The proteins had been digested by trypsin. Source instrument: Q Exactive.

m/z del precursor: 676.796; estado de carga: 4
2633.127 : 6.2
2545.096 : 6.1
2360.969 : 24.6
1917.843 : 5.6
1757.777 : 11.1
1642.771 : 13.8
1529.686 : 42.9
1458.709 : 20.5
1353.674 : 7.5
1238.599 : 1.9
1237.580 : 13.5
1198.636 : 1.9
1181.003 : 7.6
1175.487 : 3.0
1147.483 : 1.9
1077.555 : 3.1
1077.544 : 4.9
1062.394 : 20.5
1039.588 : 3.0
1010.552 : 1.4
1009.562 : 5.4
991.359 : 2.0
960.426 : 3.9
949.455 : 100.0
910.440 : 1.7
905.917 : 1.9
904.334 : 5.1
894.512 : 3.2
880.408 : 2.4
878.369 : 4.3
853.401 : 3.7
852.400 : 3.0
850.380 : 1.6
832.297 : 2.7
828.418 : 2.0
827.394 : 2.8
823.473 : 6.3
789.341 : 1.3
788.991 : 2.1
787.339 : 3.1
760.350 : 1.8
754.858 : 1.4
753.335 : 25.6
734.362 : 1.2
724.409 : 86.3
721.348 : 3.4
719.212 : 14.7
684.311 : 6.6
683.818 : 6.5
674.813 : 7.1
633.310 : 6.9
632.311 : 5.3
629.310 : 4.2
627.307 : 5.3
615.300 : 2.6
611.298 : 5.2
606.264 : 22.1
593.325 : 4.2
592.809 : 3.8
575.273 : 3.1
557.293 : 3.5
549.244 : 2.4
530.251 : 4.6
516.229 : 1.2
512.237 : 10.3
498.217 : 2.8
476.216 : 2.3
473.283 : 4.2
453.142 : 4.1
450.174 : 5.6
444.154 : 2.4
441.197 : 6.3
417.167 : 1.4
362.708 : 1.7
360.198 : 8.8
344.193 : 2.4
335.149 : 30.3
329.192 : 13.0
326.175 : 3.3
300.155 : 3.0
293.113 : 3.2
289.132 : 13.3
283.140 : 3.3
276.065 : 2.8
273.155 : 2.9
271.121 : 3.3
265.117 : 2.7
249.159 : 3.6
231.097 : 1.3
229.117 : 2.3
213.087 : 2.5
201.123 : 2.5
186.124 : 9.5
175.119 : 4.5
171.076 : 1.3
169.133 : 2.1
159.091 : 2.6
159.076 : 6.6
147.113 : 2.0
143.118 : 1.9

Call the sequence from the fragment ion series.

With a charge of 4+, the precursor at m/z 676.796 amounts to 2703.155 Da as a neutral molecule.

y fragments, read from the C-terminus, starting with one water and one proton (19.018):
y1 175.119: +156.101 = R
y2 335.149: +160.030 = C(+57.02)
y3 450.174: +115.025 = D
y4 549.244: +99.070 = V
y5 606.264: +57.020 = G
y6 753.335: +147.071 = F
y7 852.400: +99.065 = V
y8 949.455: +97.055 = P
y9 1077.555: +128.100 = K
y10 1237.580: +160.025 = C(+57.02)
y12 1529.686: +292.106 = a gap that fits E + Y (order open)
y13 1642.771: +113.085 = L/I
y15 1917.843: +275.072 = a gap that fits C(+57.02) + D (order open)
y(n) 2633.127: +715.284 = residues not identified by this step
Step from the final y ion to the whole peptide (MH+): 71.04 = A

The b ladder begins at 1.007 (a proton) and is read from the N-terminus:
b2 159.076: +158.069 = a gap that fits A + S, or G + T (order open)
b4 344.193: +185.117 = a gap that fits G + K (order open)
b(n) 627.307: +283.114 = a gap that fits P + W (order open)
b(n) 787.339: +160.032 = C(+57.02)
b(n) 1062.394: +275.055 = a gap that fits C(+57.02) + D (order open)
b(n) 1175.487: +113.093 = L/I

b 159.076 plus y 2633.127 differs from the neutral mass plus two protons by 87.03 = S

Reading, N- to C-terminus: AS[gap 185.117][gap 283.114]C(cam)[gap 275.055]L[gap 292.106]C(cam)KPVFGVDC(cam)R (unresolved stretches are given as masses). Read L as L or I.

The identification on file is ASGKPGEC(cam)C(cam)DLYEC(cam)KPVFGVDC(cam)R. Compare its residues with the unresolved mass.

185.117: GK, 185.116 by calculation
283.114: PGE, 283.117 by calculation
275.055: C(cam)D, 275.058 by calculation
292.106: YE, 292.106 by calculation
The peptide's calculated mass is 2703.155 Da.

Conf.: 0.99
Peak assignments: 949.455 -> y8+ | 1529.686 -> y12+ | 335.149 -> y2+ | 753.335 -> y6+ | 2360.969 -> y19+ | 606.264 -> y5+ | 1062.394 -> b10+ | 719.212 -> int(PGEC(cam)C(cam)D) | 1642.771 -> y13+ | 1237.580 -> y10+ | 289.132 -> int(C(cam)K) | 1757.777 -> y14+ | 186.124 -> int(GK) | 1181.003 -> y19++ | 674.813 -> y11-H2O++ | 159.076 -> b2+ | 683.818 -> y11++ | 2633.127 -> y22+ | 450.174 -> y3+ | 1917.843 -> y15+ | 627.307 -> b7+ | 175.119 -> y1+ | 878.369 -> b15++ | 453.142 -> int(YEC(cam)) | 293.113 -> int(YE) | 1077.555 -> y9+ | 787.339 -> b8+ | 852.400 -> y7+ | 1175.487 -> b11+ | 273.155 -> int(SGK) | 276.065 -> int(C(cam)D) | 265.117 -> int(YE-CO) | 201.123 -> int(DL-CO) | 344.193 -> b4+ | 444.154 -> int(PGEC(cam)) | 549.244 -> y4+ | 229.117 -> int(DL) | 1147.483 -> a11+